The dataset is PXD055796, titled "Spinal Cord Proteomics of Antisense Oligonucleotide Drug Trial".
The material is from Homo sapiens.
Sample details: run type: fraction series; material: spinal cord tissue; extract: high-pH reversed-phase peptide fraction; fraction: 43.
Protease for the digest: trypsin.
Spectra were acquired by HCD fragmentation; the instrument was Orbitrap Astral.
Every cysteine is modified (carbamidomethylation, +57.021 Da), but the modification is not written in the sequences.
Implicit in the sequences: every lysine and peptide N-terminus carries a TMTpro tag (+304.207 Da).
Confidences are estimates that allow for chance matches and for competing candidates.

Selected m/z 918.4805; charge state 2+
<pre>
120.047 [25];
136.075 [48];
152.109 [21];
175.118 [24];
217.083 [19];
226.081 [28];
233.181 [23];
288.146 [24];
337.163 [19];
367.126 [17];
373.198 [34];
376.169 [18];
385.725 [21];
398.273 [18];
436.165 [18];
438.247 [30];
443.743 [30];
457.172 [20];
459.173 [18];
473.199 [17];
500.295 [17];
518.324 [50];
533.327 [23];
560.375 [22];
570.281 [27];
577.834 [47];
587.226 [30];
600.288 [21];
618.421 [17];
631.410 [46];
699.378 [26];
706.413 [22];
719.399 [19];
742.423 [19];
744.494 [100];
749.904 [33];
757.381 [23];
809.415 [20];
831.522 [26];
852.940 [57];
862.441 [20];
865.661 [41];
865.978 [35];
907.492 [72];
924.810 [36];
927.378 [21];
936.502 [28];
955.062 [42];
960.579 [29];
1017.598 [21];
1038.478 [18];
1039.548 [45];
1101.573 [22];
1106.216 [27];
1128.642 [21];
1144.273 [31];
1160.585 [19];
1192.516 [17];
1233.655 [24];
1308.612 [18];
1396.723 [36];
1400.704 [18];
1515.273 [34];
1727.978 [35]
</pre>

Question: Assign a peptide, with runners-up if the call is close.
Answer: GVGIISEGNETVEDI
P(correct): 0.99

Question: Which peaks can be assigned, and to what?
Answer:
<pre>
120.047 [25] ?;
136.075 [48] ?;
152.109 [21] ?;
175.118 [24] ?;
217.083 [19] ?;
226.081 [28] ?;
233.181 [23] ?;
288.146 [24] ?;
337.163 [19] ?;
367.126 [17] ?;
373.198 [34] ?;
376.169 [18] y(3)+;
385.725 [21] ?;
398.273 [18] ?;
436.165 [18] ?;
438.247 [30] ?;
443.743 [30] ?;
457.172 [20] ?;
459.173 [18] ?;
473.199 [17] ?;
500.295 [17] ?;
518.324 [50] b(3)+;
533.327 [23] ?;
560.375 [22] ?;
570.281 [27] ?;
577.834 [47] ?;
587.226 [30] ?;
600.288 [21] ?;
618.421 [17] ?;
631.410 [46] b(4)+;
699.378 [26] ?;
706.413 [22] ?;
719.399 [19] ?;
742.423 [19] ?;
744.494 [100] b(5)+;
749.904 [33] ?;
757.381 [23] ?;
809.415 [20] ?;
831.522 [26] b(6)+;
852.940 [57] ?;
862.441 [20] ?;
865.661 [41] ?;
865.978 [35] ?;
907.492 [72] ?;
924.810 [36] ?;
927.378 [21] ?;
936.502 [28] ?;
955.062 [42] ?;
960.579 [29] b(7)+;
1017.598 [21] b(8)+;
1038.478 [18] ?;
1039.548 [45] ?;
1101.573 [22] ?;
1106.216 [27] ?;
1128.642 [21] ?;
1144.273 [31] ?;
1160.585 [19] ?;
1192.516 [17] ?;
1233.655 [24] ?;
1308.612 [18] ?;
1396.723 [36] ?;
1400.704 [18] ?;
1515.273 [34] ?;
1727.978 [35] ?
</pre>

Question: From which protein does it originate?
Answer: Sodium/potassium-transporting ATPase subunit alpha-1 (ATP1A1, P05023), residues 630 to 644 (not unique: other genes encoding it, 2).

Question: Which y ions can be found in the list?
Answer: y3.